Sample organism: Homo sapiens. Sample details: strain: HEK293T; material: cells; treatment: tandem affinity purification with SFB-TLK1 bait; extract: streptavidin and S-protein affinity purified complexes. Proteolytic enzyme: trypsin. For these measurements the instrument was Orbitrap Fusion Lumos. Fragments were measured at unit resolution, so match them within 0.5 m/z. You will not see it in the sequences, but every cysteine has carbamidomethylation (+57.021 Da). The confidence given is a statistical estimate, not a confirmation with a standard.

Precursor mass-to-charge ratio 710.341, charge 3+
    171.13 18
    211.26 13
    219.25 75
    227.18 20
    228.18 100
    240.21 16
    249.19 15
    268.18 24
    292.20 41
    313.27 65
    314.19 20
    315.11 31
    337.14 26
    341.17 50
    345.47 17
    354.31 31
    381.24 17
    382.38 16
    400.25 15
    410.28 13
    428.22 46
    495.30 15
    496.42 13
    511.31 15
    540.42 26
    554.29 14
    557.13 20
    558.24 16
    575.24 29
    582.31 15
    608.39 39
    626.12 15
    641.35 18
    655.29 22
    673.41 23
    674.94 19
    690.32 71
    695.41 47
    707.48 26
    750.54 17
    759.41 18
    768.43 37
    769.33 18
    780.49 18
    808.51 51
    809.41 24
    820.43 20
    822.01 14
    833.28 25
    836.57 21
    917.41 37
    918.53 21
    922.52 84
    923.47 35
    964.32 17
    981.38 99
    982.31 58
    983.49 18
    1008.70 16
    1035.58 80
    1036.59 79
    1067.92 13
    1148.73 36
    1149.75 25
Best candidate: GLGLPGCIPGLLPENSM(ox)DCI
Match confidence: almost certain, 99%
Lower-ranked matches: none in contention
Modifications: oxidation on M17; Molecular formula: C90H149N23O30S3; Calculated monoisotopic mass: 2128.0003 Da; Bonds covered: 12 of 19; From protein: Histone chaperone ASF1B (ASF1B, Q9NVP2); Residues: 183-202; Species: Homo sapiens; Measured neutral mass: 2128.001 Da; Stretches of unproven order: G1-L2, P5-G6, P9-G10, P13-N15, M17-D18, C19-I20
Marked peaks: 228.18 = b3, 981.38 = y8, 922.52 = b10, 1035.58 = b11, 982.31 = y8 iso1, 341.17 = b4, 292.20 = y2, 768.43 = b8, 1148.73 = b12, 923.47 = b10 iso1, 1149.75 = b12 iso1, 655.29 = b7, 769.33 = b8 iso1, 171.13 = b2, 641.35 = y5, 964.32 = y8-NH3, 495.30 = b6, 554.29 = y4, 410.28 = a5